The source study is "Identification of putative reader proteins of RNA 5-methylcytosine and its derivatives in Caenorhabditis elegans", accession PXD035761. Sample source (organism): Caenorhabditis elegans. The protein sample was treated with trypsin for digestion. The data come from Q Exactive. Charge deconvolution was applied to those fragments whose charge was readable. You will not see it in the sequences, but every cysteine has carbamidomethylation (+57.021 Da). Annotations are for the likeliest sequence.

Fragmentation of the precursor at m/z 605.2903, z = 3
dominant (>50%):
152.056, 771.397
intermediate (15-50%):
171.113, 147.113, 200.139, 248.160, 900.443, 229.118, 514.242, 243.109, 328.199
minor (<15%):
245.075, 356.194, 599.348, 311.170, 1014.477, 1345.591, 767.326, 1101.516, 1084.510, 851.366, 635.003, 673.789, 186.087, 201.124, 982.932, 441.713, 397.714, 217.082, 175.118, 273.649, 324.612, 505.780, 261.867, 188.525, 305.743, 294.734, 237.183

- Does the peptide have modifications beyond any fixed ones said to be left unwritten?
  No, none.

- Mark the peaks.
  y_1 147.113 | y_5 599.348 | y_7 771.397 | y_8 900.443 | y_9 1014.477 | y_10 1101.516 | y_12 1345.591 | b_2 171.113 | b_4 356.194 | y_8-H2O^2 441.713 | a_4 328.199 | internal AN 186.087 | internal ID-CO 201.124 | internal ES 217.082 | internal ID 229.118 | internal GAN 243.109 | internal DE 245.075

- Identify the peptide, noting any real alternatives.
  IGANIDESNEGDTTHLK
How sure: secure

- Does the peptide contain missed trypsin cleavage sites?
  Count: 0.

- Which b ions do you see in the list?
  b2 and b4.

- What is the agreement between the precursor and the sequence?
  Calculated m/z 605.2903 implies an error of 0.0 ppm.

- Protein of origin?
  Exocyst complex component 4 (sec-8, Q9XWS2), residues 307 to 323.